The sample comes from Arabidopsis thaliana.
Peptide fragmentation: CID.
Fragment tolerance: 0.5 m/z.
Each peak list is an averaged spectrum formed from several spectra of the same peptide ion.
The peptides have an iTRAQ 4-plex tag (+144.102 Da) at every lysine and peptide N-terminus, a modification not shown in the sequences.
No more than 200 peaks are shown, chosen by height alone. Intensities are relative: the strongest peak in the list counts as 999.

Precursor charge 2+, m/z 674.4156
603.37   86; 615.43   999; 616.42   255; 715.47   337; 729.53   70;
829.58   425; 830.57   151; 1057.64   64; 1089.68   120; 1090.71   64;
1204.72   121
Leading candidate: NFLTLPNIK
Probability: 99%
Formula: C58[13C]6H106N14[15N]2O15
Monoisotopic mass: 1346.8166 Da
Matched intensity: 93%
Taxon: Arabidopsis thaliana
Identified fragments: 615.43 [y4] | 829.58 [y6] | 715.47 [b5-18] | 616.42 [y4 13C] | 830.57 [b6] | 1089.68 [y8] | 603.37 [b4-17] | 1057.64 [b8] | 1090.71 [y8 13C]